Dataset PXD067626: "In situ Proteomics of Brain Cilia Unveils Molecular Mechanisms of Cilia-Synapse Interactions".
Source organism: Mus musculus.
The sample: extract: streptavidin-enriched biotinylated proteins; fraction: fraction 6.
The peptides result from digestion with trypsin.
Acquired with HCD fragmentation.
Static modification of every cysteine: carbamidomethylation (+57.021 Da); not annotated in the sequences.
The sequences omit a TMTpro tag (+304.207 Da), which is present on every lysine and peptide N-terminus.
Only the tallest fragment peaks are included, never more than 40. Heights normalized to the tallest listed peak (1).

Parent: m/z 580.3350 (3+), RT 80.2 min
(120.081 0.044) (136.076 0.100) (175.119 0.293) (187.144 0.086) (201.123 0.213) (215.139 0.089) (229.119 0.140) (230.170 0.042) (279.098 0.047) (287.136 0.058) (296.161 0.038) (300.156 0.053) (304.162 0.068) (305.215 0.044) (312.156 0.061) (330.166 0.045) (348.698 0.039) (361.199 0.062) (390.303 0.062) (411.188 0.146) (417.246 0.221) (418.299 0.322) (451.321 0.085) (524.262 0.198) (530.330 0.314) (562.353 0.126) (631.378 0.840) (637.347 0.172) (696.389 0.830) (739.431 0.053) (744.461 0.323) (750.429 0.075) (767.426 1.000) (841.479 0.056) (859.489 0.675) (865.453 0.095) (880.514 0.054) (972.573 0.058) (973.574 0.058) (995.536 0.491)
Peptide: IYDALDITLIER
Chance of being right: 0.99
Other possibilities: none in contention
Modifications: only the fixed ones | Elemental formula: C73[13C]7H132N16[15N]2O24 | Calculated mass: 1737.9837 Da | Precursor error: -0.3 ppm | Explained intensity: 86% | Bonds covered: 10 of 11 | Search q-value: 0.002 | Organism: Mus musculus | Neutral mass: 1737.983 Da
Peak labels:
767.426: b4
631.378: y5
696.389: b3
859.489: y7
995.536: b6
744.461: y6
418.299: b1
530.330: y4
175.119: y1
417.246: y3
201.123: internal LD-CO
229.119: internal LD
136.076: immonium Y
215.139: internal IT
187.144: internal IT-CO
304.162: y2
390.303: a1
312.156: internal DIT-H2O
287.136: y2-NH3
973.574: y8 13C
972.573: y8
841.479: y7-H2O
880.514: b5
300.156: internal DAL
739.431: a4
279.098: internal YD
330.166: internal DIT
305.215: whole tag